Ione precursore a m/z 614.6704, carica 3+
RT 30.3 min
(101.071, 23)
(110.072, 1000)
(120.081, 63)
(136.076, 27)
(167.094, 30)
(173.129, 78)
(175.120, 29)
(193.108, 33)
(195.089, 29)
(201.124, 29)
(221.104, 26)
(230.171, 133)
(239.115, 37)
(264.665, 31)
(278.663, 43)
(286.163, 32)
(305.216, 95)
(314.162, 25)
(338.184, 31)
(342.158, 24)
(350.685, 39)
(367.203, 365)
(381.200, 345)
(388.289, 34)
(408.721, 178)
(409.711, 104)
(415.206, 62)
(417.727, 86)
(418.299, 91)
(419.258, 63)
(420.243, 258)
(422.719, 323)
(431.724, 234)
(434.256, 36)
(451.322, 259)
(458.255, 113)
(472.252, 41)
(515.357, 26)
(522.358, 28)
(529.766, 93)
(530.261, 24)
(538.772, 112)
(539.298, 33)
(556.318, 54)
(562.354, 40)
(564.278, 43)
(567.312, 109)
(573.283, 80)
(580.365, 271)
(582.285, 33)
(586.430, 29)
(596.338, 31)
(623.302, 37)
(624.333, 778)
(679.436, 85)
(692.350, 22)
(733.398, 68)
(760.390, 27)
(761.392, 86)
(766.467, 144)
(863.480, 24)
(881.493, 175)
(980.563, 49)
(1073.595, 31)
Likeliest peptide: (tmtpro)-DFGHTVDSVEK(tmtpro)
Confidence in the match: 99%
Modified residues: a TMTpro tag on the N-terminus and a TMTpro tag on K11
Calculated monoisotopic mass: 1840.9816 Da
Mass error: +4.2 ppm
Matched intensity: 73%
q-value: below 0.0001
From protein: Spectrin beta chain, erythrocytic (Sptb, P15508)
Protein positions: 2027-2037
Organism: Mus musculus
Neutral mass: 1840.989 Da
Peak labels:
- 110.07: Imm-H
- 120.08: Imm-F
- 167.09: GH-CO internal
- 173.13: TV-CO internal
- 195.09: GH internal
- 201.12: TV internal
- 221.10: HT-H2O internal
- 239.12: HT internal
- 305.22: intact tag
- 338.18: HTV internal
- 342.16: FGH internal
- 381.20: b4^2+
- 420.24: b1
- 422.72: b5-H2O^2+
- 431.72: b5^2+
- 451.32: y1
- 472.25: b6-H2O^2+
- 529.77: b7-H2O^2+
- 538.77: b7^2+
- 562.35: y2-H2O
- 567.31: b2
- 573.28: b8-H2O^2+
- 580.37: y2
- 582.29: b8^2+
- 596.34: a3
- 624.33: b3
- 679.44: y3
- 733.40: a4
- 761.39: b4
- 766.47: y4
- 863.48: y5-H2O
- 881.49: y5
- 980.56: y6

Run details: The sample under study is from Mus musculus. Recorded for this sample: material: medial prefrontal cortex. Proteolysis was carried out with trypsin. The measurements were made on Orbitrap Fusion Lumos.